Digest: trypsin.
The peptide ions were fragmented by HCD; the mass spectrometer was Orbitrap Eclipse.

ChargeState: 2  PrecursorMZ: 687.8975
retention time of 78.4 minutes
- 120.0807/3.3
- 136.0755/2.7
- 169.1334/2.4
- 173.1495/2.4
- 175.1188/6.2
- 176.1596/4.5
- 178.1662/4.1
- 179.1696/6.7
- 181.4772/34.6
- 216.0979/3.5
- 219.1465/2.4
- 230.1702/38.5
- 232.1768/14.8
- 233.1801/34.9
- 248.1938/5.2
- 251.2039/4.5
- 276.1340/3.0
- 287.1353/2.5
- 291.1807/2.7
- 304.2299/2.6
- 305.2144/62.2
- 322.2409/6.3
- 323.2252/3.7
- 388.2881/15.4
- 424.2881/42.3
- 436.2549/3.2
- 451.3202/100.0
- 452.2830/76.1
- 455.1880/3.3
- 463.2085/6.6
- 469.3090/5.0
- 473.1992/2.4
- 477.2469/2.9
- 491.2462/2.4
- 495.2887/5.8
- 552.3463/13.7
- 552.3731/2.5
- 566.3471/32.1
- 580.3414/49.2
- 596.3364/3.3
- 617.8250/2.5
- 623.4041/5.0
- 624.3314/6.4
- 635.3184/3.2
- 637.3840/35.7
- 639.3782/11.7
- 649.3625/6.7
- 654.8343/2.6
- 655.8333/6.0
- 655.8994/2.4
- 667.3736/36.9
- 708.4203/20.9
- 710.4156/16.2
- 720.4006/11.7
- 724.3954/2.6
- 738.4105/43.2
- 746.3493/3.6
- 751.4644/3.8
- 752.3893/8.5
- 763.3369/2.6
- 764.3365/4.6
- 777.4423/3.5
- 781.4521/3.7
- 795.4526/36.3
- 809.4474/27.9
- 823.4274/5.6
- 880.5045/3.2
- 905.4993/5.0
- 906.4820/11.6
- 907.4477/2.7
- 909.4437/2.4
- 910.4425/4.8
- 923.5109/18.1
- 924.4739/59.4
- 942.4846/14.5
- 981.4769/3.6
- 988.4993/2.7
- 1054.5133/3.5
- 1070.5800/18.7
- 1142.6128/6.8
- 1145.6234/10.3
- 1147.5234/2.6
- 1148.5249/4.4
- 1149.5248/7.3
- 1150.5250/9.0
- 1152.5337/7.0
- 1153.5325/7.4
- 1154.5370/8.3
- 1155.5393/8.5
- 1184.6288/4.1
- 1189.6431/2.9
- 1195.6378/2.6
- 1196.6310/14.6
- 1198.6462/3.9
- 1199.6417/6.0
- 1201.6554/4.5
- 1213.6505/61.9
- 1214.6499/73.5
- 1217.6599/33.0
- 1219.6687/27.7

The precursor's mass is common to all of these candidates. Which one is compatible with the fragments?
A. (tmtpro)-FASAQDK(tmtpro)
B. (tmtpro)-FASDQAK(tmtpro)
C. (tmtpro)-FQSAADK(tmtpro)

It's C: (tmtpro)-FQSAADK(tmtpro). Count the b and y ions that match: 6 for A, 4 for B and 12 for C.

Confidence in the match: confident
Matched peaks:
imm. F: 120.08
internal-QS: 216.10
internal-QSA: 287.14
tag ion: 305.21
a1: 424.29
y1: 451.32
b1: 452.28
a2: 552.35
y2: 566.35
b2: 580.34
y3: 637.38
a3: 639.38
b3-H2O: 649.36
b3: 667.37
y4: 708.42
a4: 710.42
b4-H2O: 720.40
b4: 738.41
y5-H2O: 777.44
a5: 781.45
y5: 795.45
b5: 809.45
y6-H2O: 905.50
b6-NH3: 907.45
y6: 923.51
b6: 924.47